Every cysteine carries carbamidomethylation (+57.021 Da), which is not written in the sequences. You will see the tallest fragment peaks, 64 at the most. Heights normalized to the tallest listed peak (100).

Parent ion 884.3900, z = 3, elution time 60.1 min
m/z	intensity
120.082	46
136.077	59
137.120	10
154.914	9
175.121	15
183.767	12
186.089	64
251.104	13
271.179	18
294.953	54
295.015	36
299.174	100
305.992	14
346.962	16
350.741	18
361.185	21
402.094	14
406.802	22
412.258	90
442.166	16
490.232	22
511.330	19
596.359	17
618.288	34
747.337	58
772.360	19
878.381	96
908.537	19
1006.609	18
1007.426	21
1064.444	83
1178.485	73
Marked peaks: 175.121 (y1 +R), 361.185 (y3 +AD), 490.232 (y4 +E), 618.288 (y5 +Q), 747.337 (y6 +E), 878.381 (y7 +M), 1007.426 (y8 +E), 1064.444 (y9 +G), 1178.485 (y10 +N), 186.089 (b2 +NA), 299.174 (b3 +L), 412.258 (b4 +L), 511.330 (b5 +V), 271.179 (a3), 442.166 (internal YYD), 120.082 (immonium F), 136.077 (immonium Y)
Peptide: NALLVGDMAYYDFNGEMEQEADR
Posterior probability: 99%
Mods: none; Chemical formula: C113H167N29O41S2; Monoisotopic mass: 2650.1316 Da; Explained intensity: 74%; Cleavages seen: 13 of 22; Protein match: Beta-adducin (ADD2, P35612); Protein positions: 249-271; Organism: Homo sapiens; Neutral mass: 2650.148 Da

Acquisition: Derived from Homo sapiens. Fragmentation = HCD.